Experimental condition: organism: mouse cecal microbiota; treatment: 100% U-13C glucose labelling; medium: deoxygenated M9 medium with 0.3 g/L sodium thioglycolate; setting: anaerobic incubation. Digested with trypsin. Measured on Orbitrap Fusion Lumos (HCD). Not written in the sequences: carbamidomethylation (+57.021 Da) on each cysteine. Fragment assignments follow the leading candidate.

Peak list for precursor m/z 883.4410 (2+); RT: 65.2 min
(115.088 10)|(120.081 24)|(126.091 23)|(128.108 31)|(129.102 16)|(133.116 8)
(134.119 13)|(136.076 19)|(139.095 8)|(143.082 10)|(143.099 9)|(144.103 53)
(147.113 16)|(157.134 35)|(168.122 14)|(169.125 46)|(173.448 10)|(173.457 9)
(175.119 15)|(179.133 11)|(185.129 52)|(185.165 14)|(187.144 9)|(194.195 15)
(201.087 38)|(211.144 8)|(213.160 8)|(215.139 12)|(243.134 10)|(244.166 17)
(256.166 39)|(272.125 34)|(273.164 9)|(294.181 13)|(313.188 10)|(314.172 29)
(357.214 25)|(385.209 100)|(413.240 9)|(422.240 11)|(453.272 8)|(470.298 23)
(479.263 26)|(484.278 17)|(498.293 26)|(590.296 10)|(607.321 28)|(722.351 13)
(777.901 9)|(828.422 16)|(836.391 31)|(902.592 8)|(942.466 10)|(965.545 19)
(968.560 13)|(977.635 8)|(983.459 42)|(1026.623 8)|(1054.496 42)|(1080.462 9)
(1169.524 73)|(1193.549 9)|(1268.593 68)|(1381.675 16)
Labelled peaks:
115.09,internal-AA-CO
120.08,imm. F
129.10,y1-H2O
143.08,internal-AA
147.11,y1
157.13,a2
185.13,b2
185.17,internal-IV-CO
201.09,internal-AE
213.16,internal-IV
215.14,internal-EI-CO
243.13,internal-EI
256.17,b3
272.13,internal-AAE
294.18,y2
314.17,internal-AEI
357.21,a4
385.21,b4
413.24,internal-AEIV
422.24,y4
470.30,a5
479.26,y5
498.29,b5
590.30,y6-NH3
607.32,y6
722.35,y7
836.39,y8
983.46,y9
1054.50,y10
1169.52,y11
1268.59,y12
1381.68,y13
Best match: LAAEIVDAFNDQGGAFK (high)
Mods: none
Molecular formula: C79H120N20O26
Precursor mass error: -0.5 ppm
Backbone bonds with an ion: 14 of 16
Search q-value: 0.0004
Observed mass: 1764.867 Da
Residues whose order the peaks leave open: L1-A2, G14-A15